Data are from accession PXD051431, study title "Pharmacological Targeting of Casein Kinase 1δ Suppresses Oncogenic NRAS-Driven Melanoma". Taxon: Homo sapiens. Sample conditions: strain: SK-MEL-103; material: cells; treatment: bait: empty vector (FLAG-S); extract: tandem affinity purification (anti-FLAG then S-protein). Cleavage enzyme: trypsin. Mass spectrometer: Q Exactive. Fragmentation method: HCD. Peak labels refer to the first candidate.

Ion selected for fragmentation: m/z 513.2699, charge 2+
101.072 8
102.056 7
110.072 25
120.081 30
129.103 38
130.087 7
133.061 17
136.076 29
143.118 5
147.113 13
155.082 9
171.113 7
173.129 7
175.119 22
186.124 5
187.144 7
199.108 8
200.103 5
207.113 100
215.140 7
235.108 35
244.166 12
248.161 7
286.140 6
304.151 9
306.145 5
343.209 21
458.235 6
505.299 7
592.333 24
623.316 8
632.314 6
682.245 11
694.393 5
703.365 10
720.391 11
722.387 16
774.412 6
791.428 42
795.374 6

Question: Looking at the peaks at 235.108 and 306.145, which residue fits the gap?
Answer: The distance between the peaks is 71.037, which fits the residue mass of alanine (A), 71.037.

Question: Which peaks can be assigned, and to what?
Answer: 147.113 is y1 | 248.161 is y2 | 505.299 is y5 | 592.333 is y6 | 720.391 is y7 | 791.428 is y8 | 235.108 is b2 | 306.145 is b3 | 129.103 is y1-H2O | 130.087 is y1-NH3 | 703.365 is y7-NH3 | 207.113 is a2 | 143.118 is int(GL-CO) | 171.113 is int(GL) | 187.144 is int(LT-CO) | 200.103 is int(AQ) | 215.140 is int(LT) | 101.072 is Imm-Q | 120.081 is Imm-F

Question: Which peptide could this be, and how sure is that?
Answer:
- SFAQSSGLTK (prob. 99%)

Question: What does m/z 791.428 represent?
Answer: It is y8 at m/z 791.428: the last 8 residues (AQSSGLTK), charge 1+.